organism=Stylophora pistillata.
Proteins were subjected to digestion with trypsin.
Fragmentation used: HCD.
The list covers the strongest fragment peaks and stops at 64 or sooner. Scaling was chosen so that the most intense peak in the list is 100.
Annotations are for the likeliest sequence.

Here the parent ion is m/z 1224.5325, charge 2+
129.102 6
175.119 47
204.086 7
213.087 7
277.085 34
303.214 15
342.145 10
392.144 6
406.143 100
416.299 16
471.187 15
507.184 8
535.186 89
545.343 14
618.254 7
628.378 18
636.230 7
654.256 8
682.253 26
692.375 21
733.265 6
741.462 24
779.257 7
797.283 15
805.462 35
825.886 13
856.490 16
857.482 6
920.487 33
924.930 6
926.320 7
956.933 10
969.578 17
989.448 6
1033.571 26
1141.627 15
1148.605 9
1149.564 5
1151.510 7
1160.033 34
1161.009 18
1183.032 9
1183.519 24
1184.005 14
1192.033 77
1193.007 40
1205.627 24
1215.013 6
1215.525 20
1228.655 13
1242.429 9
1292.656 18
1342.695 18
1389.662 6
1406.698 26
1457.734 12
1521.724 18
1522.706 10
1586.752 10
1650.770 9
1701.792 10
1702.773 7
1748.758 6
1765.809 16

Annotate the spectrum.
175.119 y_1 +R
303.214 y_2 +K
416.299 y_3 +L
545.343 y_4 +E
692.375 y_5 +M[Oxidation]
805.462 y_6 +I
920.487 y_7 +D
1033.571 y_8 +I
1148.605 y_9 +D
1205.627 y_10 +G
1292.656 y_11 +S
1406.698 y_12 +N
1521.724 y_13 +D
1650.770 y_14 +E
825.886 y_14^2+
1765.809 y_15 +D
956.933 y_16^2+ +F
628.378 y_5-64
741.462 y_6-64
856.490 y_7-64
969.578 y_8-64
1141.627 y_10-64
1228.655 y_11-64
1342.695 y_12-64
1389.662 y_12-17
1457.734 y_13-64
1701.792 y_15-64
1748.758 y_15-17
924.930 y_16-64^2+
1151.510 y_19-18^2+
1215.525 parent-18^2+
392.144 int. EFD

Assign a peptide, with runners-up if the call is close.
QFMEFDEDNSGDIDIM[Oxidation]ELKR [strong]